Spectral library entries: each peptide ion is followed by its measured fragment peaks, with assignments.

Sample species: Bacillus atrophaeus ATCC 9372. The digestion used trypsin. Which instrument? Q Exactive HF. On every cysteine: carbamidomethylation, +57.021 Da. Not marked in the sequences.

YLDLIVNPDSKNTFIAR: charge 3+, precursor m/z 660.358
```
136.0755 [100%] = imm Y
147.1128 [8%]
175.1188 [13%] = y_1
183.1127 [5%]
185.1281 [11%] = int(IA)
185.1646 [45%] = int(IV-CO)
199.1803 [12%] = int(LI-CO)
201.1234 [10%] = int(LD-CO)
213.1593 [50%] = int(IV)
214.1184 [7%] = int(VN)
227.1750 [9%] = int(LI)
229.1178 [32%] = int(LD)
249.1589 [85%] = a_2
277.1528 [19%] = b_2
284.1964 [11%]
303.4699 [7%]
326.2438 [15%] = int(LIV)
327.2042 [5%] = int(IVN)
342.2004 [40%] = int(LDL)
383.2665 [8%]
392.1811 [35%] = b_3
397.2808 [14%]
441.2676 [7%] = int(DLIV)
468.7683 [6%] = y_8^2
505.2625 [6%] = b_4
517.2881 [5%]
565.7986 [6%] = y_10-H2O^2
574.8053 [49%] = y_10^2
603.3170 [9%]
604.3203 [16%]
623.3157 [9%] = y_11-NH3^2
624.3045 [6%]
631.8270 [23%] = y_11^2
638.8265 [6%]
664.3256 [6%]
673.3380 [5%]
674.3563 [17%]
675.3569 [23%]
681.3644 [19%] = y_12^2
721.3910 [15%] = y_6
737.9012 [22%] = y_13^2
794.4431 [7%] = y_14^2
794.9308 [9%]
821.4283 [27%]
822.4288 [60%]
823.4310 [70%]
851.9636 [20%] = y_15^2
852.9564 [11%]
908.5045 [6%] = y_16^2
920.4913 [7%]
921.4962 [32%]
922.5010 [33%]
936.5239 [16%] = y_8
991.5206 [7%]
992.5334 [31%]
993.5336 [45%]
1051.5377 [12%] = y_9
1105.6306 [18%]
1106.6193 [48%]
1148.5997 [65%] = y_10
1245.6227 [7%] = y_11-NH3
1262.6522 [25%] = y_11
1264.6396 [9%]
1361.7118 [11%] = y_12
```
Confidence: 0.99